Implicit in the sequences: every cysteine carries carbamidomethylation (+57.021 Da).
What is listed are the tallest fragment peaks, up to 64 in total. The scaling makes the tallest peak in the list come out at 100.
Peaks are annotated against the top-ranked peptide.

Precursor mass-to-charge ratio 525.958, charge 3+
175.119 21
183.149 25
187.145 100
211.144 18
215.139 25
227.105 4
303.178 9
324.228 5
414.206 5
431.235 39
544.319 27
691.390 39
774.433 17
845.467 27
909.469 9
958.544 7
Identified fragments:
175.119  y1+ +R
303.178  y2+ +Q
431.235  y3+ +Q
544.319  y4+ +I
691.390  y5+ +F
909.469  y7+ +AM[+15.9949]
215.139  b2+ +TL
414.206  y3-NH3+
845.467  y7-CH4SO+
958.544  y8-CH4SO+
187.145  a2+
183.149  int. PI-CO
211.144  int. PI
227.105  int. EP
324.228  int. PIL
Interpretation: TLEPILAM[+15.9949]FIQQR
Confidence: almost certain, 99%
Modifications: oxidation on M8 | Calculated mass: 1574.8490 Da | Bonds covered: 7 of 12 | Observed mass: 1574.852 Da

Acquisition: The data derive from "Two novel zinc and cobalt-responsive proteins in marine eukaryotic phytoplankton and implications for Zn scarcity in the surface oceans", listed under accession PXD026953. Sample details: organism: Thalassiosira pseudonana; strain: CCMP1335; material: whole cells; treatment: cobalt added (no zinc); time: log phase; medium: EDTA-buffered trace metal seawater medium. Protease: trypsin. Recorded on Q Exactive.